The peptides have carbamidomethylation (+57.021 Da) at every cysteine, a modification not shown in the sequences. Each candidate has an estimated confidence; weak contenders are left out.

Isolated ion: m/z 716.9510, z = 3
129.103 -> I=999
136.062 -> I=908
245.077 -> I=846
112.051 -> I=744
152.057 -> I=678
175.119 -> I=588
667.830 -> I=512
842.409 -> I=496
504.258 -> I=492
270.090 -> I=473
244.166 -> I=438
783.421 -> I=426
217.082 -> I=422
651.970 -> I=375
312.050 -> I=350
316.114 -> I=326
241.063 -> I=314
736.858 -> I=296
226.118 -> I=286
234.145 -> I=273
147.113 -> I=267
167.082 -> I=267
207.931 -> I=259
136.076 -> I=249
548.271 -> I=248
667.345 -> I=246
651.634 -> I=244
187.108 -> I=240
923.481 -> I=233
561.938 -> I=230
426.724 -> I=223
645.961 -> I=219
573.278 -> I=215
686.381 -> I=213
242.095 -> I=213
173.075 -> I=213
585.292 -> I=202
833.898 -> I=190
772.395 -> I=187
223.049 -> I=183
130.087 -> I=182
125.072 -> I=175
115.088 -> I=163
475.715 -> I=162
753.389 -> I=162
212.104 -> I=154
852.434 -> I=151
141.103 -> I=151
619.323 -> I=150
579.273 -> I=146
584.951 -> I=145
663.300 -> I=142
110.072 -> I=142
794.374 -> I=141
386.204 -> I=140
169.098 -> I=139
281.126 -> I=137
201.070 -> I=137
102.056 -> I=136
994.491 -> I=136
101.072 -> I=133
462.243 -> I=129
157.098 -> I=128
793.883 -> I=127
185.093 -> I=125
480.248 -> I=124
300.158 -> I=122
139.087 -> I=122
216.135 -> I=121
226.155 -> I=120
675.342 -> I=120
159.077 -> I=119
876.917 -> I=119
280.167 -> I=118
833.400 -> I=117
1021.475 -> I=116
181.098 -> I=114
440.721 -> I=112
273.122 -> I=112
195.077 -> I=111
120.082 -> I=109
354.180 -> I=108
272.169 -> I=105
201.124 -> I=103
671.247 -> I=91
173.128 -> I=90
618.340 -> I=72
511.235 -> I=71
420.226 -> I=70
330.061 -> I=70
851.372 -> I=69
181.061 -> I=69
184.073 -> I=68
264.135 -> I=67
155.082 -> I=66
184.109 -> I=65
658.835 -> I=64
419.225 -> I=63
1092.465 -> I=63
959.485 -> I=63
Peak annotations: 147.113 = y1+; 234.145 = y2+; 419.225 = y4+; 548.271 = y5+; 663.300 = y6+; 959.485 = y9+; 480.248 = y9++; 736.858 = y14++; 793.883 = y15++; 842.409 = y16++; 561.938 = y16+++; 129.103 = y1-H2O+; 130.087 = y1-NH3+; 216.135 = y2-H2O+; 585.292 = y11-NH3++; 833.400 = y16-H2O++; 833.898 = y16-NH3++; 876.917 = y17-H3PO4++; 201.070 = b2-H3PO4+; 101.072 = imm(Q); 102.056 = imm(E)
Rank 1: S(+79.97)MS(+79.97)PNGNDRAPAKDEGQSK - 90%
Mods: phosphorylation on S1 and phosphorylation on S3
Mass error: -1.5 ppm
Matched intensity: 21%
Bonds covered: 9 of 18
Protein's organism: Neurospora crassa
Order not shown by the fragments: S1-S3, G6-A10, P11-K13, G16-Q17

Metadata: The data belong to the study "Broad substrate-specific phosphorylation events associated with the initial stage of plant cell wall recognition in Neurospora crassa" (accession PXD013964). Derived from Neurospora crassa. Proteins were cut into peptides with trypsin. Recorded on Q Exactive.